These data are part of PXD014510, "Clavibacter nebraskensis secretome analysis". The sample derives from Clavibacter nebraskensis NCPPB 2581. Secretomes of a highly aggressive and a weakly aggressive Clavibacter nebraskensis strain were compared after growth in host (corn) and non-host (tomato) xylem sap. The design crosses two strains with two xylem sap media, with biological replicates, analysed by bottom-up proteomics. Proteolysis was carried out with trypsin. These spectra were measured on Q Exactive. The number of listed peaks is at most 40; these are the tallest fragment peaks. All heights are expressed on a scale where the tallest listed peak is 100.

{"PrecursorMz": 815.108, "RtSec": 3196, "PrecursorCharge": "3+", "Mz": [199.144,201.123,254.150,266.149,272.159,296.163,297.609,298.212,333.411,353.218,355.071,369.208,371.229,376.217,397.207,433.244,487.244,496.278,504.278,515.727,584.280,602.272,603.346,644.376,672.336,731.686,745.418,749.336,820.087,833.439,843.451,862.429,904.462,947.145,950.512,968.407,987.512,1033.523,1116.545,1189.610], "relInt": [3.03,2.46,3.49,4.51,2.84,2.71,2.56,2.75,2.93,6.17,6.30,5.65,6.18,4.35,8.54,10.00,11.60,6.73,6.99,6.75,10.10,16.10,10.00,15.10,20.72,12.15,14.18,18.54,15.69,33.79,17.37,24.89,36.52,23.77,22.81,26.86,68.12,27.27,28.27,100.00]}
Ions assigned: 199.144 b2; 201.123 y2-NH3; 266.149 internal APP; 272.159 y3-NH3; 298.212 b3; 371.229 internal VVTA; 376.217 y4; 433.244 y5; 487.244 y6-NH3; 504.278 y6; 603.346 y7; 833.439 y9; 904.462 y10; 987.512 y21 2+; 1033.523 y11; 1189.610 y13
Best hit: VVVTAPPAGSYVIGVEAETVAGSAAK (confidence 0.90)
Modifications: none
Elemental formula: C109H179N27O36
Calculated mass: 2442.3006 Da
Bond coverage: 11 of 25
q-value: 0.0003
Source protein: Secreted serine peptidase, peptidase family S8A (sbtC, A0AAI8ZK15)
Neutral mass: 2442.302 Da